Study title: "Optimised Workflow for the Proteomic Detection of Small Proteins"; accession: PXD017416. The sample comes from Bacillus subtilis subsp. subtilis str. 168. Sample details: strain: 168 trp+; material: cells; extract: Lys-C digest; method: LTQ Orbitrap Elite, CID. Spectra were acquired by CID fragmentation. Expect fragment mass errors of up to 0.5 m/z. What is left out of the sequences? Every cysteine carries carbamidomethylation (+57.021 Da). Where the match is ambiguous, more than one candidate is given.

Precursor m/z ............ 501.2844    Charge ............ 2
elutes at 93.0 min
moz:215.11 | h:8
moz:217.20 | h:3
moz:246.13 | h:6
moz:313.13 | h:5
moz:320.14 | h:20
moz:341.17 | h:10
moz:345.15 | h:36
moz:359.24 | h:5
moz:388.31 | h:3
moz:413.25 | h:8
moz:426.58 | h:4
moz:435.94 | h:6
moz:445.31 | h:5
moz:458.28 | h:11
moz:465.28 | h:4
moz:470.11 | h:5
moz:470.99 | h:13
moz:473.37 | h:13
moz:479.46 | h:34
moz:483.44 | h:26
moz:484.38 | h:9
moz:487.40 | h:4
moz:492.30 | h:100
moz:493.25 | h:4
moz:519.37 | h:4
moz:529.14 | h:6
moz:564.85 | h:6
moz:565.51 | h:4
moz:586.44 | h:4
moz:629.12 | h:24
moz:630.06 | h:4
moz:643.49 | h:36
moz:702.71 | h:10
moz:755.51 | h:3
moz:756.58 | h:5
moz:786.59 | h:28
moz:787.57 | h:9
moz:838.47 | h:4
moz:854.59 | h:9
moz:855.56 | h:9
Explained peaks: 473.37 [y4+], 586.44 [y5+ +I], 643.49 [y6+ +G], 529.14 [b5+], 855.56 [b8+ +NIV], 341.17 [b3-H2O+], 838.47 [b8-NH3+], 388.31 [a4+], 492.30 [prec-H2O++]
Peptide call: [Carbamyl]-DSIGINIVK, 80%; or something unlisted, 20%